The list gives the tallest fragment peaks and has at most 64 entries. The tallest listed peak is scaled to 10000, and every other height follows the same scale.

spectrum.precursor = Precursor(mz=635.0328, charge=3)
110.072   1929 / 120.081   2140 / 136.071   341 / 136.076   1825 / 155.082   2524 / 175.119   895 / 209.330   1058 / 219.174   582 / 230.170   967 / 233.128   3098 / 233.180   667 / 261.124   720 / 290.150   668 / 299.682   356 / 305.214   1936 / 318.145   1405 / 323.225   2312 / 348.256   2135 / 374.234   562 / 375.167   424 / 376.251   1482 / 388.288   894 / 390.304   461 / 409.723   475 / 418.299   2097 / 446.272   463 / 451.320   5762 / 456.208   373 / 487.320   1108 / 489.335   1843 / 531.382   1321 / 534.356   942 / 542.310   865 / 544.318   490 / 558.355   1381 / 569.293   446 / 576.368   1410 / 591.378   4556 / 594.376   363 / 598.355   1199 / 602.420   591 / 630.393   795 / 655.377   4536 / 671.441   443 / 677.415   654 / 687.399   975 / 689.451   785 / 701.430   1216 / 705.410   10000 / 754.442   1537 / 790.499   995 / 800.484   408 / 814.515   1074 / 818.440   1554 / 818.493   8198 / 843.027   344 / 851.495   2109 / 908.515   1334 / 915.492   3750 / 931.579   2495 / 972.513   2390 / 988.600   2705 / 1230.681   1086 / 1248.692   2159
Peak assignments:
y1 +K(tmtpro): 451.320
y2 +M(ox): 598.355
y2^2: 299.682
y3 +G: 655.377
y4 +Y: 818.440
y4^2: 409.723
y5 +P: 915.492
y6 +G: 972.513
b1 +(tmtpro)-A: 376.251
b2 +L: 489.335
b3 +S: 576.368
b4 +E: 705.410
b5 +L: 818.493
b6 +L: 931.579
b7 +G: 988.600
y2-CH4SO: 534.356
y3-CH4SO: 591.378
y4-CH4SO: 754.442
y5-CH4SO: 851.495
y6-CH4SO: 908.515
b3-H2O: 558.355
b4-H2O: 687.399
b5-H2O: 800.484
a1: 348.256
a4: 677.415
a5: 790.499
internal-GP: 155.082
internal-PY-CO: 233.128
internal-PY: 261.124
internal-GPY: 318.145
internal-GPYG: 375.167
imm Y: 136.076
intact tag: 305.214
Putative peptide: (tmtpro)-ALSELLGPYGM(ox)K(tmtpro) [secure]
Modified residues: a TMTpro tag on the N-terminus, oxidation on M11 and a TMTpro tag on K12
Molecular formula: C74[13C]14H145N15[15N]4O24S
Calculated mass: 1902.0782 Da
Error: -0.8 ppm
Intensity explained: 72%
Bond coverage: 11 of 11
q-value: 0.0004
Protein match: Nck-associated protein 1 (NCKAP1, A0A9F5IF59)
Position in protein: 803-814
Order taken from the database: none

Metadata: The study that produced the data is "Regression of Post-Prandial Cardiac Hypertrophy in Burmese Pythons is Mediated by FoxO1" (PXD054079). The biological material was derived from Python bivittatus. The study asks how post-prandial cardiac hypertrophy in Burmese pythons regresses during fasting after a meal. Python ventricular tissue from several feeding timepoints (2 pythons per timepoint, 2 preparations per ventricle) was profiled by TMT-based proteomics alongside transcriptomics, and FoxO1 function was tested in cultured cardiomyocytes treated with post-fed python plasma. Recorded for this sample: material: heart ventricle tissue; mixed: pooled feeding timepoints (TMT multiplex). The proteins had been digested by trypsin. Data were collected on Q Exactive HF-X. Multiply charged fragments may be listed at their singly charged m/z, since the data were charge-deconvoluted.